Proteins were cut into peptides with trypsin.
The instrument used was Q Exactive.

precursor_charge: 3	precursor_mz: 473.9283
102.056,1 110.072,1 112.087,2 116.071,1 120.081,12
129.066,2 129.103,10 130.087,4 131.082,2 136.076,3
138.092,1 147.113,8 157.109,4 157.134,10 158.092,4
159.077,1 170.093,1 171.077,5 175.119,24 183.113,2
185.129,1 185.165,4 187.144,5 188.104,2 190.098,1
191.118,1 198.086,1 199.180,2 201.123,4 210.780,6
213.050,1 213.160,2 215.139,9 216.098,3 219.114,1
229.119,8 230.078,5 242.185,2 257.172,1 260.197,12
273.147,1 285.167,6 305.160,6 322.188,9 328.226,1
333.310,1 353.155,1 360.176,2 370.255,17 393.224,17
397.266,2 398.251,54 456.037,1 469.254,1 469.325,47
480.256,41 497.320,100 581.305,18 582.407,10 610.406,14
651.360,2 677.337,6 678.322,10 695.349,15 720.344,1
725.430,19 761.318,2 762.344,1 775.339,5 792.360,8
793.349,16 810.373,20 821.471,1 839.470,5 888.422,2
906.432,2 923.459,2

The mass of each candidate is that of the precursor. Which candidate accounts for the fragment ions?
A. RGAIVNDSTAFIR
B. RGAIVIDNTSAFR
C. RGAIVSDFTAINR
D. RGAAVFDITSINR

It's B: RGAIVIDNTSAFR.

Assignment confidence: 99%
Peak identities: 497.320: b5 | 398.251: b4 | 469.325: a5 | 480.256: y4 | 175.119: y1 | 810.373: y7 | 725.430: b7 | 581.305: y5 | 370.255: a4 | 393.224: y3 | 793.349: y7-NH3 | 695.349: y6 | 610.406: b6 | 120.081: imm(F) | 582.407: a6 | 157.134: int. AI-CO | 678.322: y6-NH3 | 322.188: y2 | 229.119: int. ID | 792.360: y7-H2O | 305.160: y2-NH3 | 285.167: b3 | 677.337: y6-H2O | 839.470: b8 | 230.078: int. DN | 157.109: y1-H2O | 201.123: int. ID-CO | 158.092: y1-NH3 | 185.165: int. IV-CO | 216.098: int. NT | 112.087: imm(R-NH3) | 213.160: int. IV | 906.432: y8-NH3 | 129.066: int. GA | 188.104: int. NT-CO | 923.459: y8 | 131.082: int. SA-CO | 257.172: a3 | 198.086: int. NT-H2O | 821.471: b8-H2O | 159.077: int. SA | 191.118: b4-NH3++ | 219.114: int. AF | 185.129: int. AI